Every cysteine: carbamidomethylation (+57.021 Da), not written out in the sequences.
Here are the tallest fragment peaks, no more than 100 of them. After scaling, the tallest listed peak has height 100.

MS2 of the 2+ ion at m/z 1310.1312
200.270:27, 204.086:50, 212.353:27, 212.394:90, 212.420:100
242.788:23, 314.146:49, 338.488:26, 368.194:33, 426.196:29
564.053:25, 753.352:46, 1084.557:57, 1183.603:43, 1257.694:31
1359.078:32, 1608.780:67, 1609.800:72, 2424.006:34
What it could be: {"GANAVGYTNYPDNVVFK(+56.03)FCEVAK": "40%", "something else": "60%"}
Measured neutral mass: 2618.248 Da
Annotated peaks: 314.146 = b4 | 426.196 = internal-PDNV | 753.352 = y6 | 1084.557 = y8 | 1183.603 = y9 | 1608.780 = y13

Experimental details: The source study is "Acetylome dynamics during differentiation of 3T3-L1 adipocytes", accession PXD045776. The origin of the sample is Mus musculus. Recorded for this sample: strain: 3T3-L1; material: differentiating adipocyte cells; extract: acetyl-lysine peptide immunoaffinity enrichment. Peptides were generated by digestion with trypsin. The mass spectrometer was Q Exactive HF.